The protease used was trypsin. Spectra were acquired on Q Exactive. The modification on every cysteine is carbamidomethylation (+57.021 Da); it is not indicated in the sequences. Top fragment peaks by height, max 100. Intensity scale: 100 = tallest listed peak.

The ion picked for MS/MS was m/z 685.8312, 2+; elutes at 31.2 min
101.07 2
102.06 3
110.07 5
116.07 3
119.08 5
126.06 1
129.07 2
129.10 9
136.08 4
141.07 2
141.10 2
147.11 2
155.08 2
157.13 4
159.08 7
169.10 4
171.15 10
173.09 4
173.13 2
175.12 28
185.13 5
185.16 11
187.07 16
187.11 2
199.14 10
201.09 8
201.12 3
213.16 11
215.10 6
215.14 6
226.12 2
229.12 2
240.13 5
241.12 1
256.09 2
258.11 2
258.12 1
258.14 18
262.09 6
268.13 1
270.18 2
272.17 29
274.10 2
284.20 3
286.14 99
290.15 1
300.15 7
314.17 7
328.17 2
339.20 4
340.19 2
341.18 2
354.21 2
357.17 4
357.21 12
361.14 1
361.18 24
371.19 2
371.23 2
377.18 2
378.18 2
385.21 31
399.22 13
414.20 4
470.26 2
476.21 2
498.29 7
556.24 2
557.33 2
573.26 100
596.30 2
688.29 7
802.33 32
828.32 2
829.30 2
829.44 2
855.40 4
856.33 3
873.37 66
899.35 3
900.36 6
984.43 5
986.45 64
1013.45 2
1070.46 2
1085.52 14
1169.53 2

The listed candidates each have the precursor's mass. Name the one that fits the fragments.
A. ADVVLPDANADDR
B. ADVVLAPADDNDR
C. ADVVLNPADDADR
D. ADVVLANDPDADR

ADVVLANDPDADR, choice D.

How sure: 0.99
Assigned peaks: 157.13 (LA-CO internal); 159.08 (a2); 171.15 (VV-CO internal); 175.12 (y1); 185.13 (LA internal); 185.16 (VL-CO internal); 187.07 (b2); 187.11 (DV-CO internal); 199.14 (VV internal); 213.16 (VL internal); 215.10 (DV internal); 258.14 (a3); 268.13 (b3-H2O); 284.20 (VLA internal); 286.14 (b3); 290.15 (y2); 314.17 (DVV internal); 357.21 (a4); 361.18 (y3); 385.21 (b4); 414.20 (LAND internal); 476.21 (y4); 498.29 (b5); 556.24 (y5-NH3); 573.26 (y5); 688.29 (y6); 802.33 (y7); 873.37 (y8); 986.45 (y9); 1085.52 (y10)